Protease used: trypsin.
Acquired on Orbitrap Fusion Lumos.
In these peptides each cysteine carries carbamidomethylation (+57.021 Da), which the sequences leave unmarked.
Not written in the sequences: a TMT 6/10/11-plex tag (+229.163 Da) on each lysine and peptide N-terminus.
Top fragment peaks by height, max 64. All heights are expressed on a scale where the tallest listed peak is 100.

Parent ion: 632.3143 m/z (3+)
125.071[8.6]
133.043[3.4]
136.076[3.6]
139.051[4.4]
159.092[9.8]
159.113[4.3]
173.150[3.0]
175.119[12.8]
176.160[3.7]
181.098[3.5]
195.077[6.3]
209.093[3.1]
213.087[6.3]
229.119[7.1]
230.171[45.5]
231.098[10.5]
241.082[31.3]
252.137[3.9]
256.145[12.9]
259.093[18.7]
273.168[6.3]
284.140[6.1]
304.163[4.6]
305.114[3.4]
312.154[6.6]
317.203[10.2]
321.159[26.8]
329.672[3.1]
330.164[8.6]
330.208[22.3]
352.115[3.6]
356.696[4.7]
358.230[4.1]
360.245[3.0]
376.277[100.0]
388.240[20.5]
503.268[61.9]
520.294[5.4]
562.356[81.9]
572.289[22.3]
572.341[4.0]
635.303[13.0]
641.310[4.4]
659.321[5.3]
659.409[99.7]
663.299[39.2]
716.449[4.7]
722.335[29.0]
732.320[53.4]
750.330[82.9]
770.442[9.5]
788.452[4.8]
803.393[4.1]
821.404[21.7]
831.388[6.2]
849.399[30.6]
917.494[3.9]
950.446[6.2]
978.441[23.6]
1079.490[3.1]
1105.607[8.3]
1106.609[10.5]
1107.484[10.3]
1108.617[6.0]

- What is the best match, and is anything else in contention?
  SADCSVEEEPWK
Match probability: 0.99

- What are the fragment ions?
  imm(C(cam)) = 133.043, imm(W) = 159.092, internal-VE = 229.119, intact tag = 230.171, internal-EE-CO = 231.098, internal-EE-H2O = 241.082, internal-PW-CO = 256.145, internal-EE = 259.093, y(2)-NH3++ = 273.168, internal-PW = 284.140, b(1)+ = 317.203, y(3)++ = 330.208, a(2)+ = 360.245, y(1)+ = 376.277, b(2)+ = 388.240, b(3)+ = 503.268, y(2)+ = 562.356, a(4)+ = 635.303, y(3)+ = 659.409, b(4)+ = 663.299, a(5)+ = 722.335, b(5)-H2O+ = 732.320, b(5)+ = 750.330, y(4)-H2O+ = 770.442, y(4)+ = 788.452, a(6)+ = 821.404, b(6)-H2O+ = 831.388, b(6)+ = 849.399, y(5)+ = 917.494, a(7)+ = 950.446, b(7)+ = 978.441, a(8)+ = 1079.490, b(8)+ = 1107.484

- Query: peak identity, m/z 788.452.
  The ion y(4)+ accounts for m/z 788.452: the last 4 residues (EPWK), charge 1+.

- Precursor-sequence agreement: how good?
  Computed m/z 632.3134, giving +1.4 ppm error.